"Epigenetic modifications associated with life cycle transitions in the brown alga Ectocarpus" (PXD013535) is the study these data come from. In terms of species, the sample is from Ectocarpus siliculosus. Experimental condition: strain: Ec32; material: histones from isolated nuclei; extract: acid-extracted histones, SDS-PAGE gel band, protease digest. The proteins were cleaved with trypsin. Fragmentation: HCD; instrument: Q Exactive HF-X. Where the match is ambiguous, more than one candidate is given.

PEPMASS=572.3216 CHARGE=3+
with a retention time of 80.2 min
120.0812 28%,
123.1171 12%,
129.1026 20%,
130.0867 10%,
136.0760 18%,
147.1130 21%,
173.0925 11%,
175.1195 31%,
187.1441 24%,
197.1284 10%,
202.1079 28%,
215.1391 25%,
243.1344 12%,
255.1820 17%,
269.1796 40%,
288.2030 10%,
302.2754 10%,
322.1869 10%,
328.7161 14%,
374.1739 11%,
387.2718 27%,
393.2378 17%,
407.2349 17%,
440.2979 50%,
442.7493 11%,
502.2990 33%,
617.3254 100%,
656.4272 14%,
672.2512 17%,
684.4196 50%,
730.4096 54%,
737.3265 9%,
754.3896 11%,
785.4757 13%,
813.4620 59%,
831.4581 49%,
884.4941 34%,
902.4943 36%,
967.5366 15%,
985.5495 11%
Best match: LRGLPFEATIDDVLR
Confidence: 0.99
Monoisotopic mass: 1713.9414 Da | Error: +0.9 ppm | Bonds covered: 11 of 14 | From protein: Heterogeneous nuclear ribonucleoprotein, putative (Esi_0004_0283, D8LML1) | Residues: 94-108 | Species: Ectocarpus siliculosus | Observed mass: 1713.943 Da
Annotation: 120.0812 = immonium F, 173.0925 = int(AT), 175.1195 = y1, 187.1441 = int(TI-CO), 197.1284 = int(TI-H2O), 215.1391 = int(TI), 269.1796 = b5++, 288.2030 = y2, 374.1739 = int(PFE), 387.2718 = y3, 407.2349 = b7++, 440.2979 = b4, 442.7493 = b8++, 502.2990 = y4, 617.3254 = y5, 656.4272 = a6, 684.4196 = b6, 730.4096 = y6, 813.4620 = b7, 831.4581 = y7, 884.4941 = b8, 902.4943 = y8, 967.5366 = b9-H2O, 985.5495 = b9